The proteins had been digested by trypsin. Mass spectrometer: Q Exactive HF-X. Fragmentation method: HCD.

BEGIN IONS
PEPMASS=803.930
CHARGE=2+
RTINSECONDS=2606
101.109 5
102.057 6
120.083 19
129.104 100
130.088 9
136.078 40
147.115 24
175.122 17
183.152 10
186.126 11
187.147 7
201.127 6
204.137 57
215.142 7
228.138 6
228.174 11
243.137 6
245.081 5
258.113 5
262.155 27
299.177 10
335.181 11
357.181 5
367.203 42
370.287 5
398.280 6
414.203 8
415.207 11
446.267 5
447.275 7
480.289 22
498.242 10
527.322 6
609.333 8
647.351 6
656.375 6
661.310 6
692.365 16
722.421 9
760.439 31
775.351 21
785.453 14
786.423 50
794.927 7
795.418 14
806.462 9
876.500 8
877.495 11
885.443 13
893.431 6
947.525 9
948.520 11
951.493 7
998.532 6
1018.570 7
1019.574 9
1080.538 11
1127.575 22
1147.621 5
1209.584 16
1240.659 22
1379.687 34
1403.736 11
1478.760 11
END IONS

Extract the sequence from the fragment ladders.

Neutral precursor mass: 1605.845 Da, from m/z 803.930 at charge 2+.

y-ion series, C-terminus onward, starting at 19.018 (water plus a proton):
y1 147.115: +128.097 = K
y2 204.137: +57.022 = G
y3 367.203: +163.066 = Y
y4 480.289: +113.086 = L/I
y5 609.333: +129.044 = E
y6 722.421: +113.088 = L/I
y8 951.493: +229.072 = a gap, perhaps D + N
y9 1080.538: +129.045 = E
y10 1209.584: +129.046 = E
y12 1379.687: +170.103 = a gap, perhaps A + V, or G + L/I
y13 1478.760: +99.073 = V
How far from the last y ion to MH+? 128.09 = K

b series, N-terminal residue first, counted from a proton (1.007):
b2 228.174: +227.167 = a gap, perhaps K + V
b4 398.280: +170.106 = a gap, perhaps A + V, or G + L/I
b5 527.322: +129.042 = E
b6 656.375: +129.053 = E
b8 885.443: +229.068 = a gap, perhaps D + N
b9 998.532: +113.089 = L/I
b10 1127.575: +129.043 = E
b11 1240.659: +113.084 = L/I
b12 1403.736: +163.077 = Y
The gap from the last b ion to the whole peptide (MH+, less water) is 185.11, which corresponds to a gap, perhaps G + K

These steps get as far as KV(170.106 Da)EE(229.068 Da)LELYGK, leaving the gaps open. Any L could be I.

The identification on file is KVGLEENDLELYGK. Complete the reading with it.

170.106 = GL (calculated 170.106)
229.068 = ND (calculated 229.070)
Total: 1605.825 Da calculated, 1605.845 Da from the precursor.

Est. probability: 99%
Peak labels: a1 = 101.109; Imm-E = 102.057; y1-18 = 129.104; y1-17 = 130.088; Imm-Y = 136.078; y1 = 147.115; y2-18 = 186.126; y2 = 204.137; internal LE-28 = 215.142; b2 = 228.174; internal LE = 243.137; y3 = 367.203; a4 = 370.287; b4 = 398.280; y4 = 480.289; b5 = 527.322; y5 = 609.333; b6 = 656.375; y6 = 722.421; p-18^2+ = 794.927; p-17^2+ = 795.418; b8 = 885.443; y8 = 951.493; b9 = 998.532; y9 = 1080.538; b10 = 1127.575; y10 = 1209.584; b11 = 1240.659; y12 = 1379.687; b12 = 1403.736; y13 = 1478.760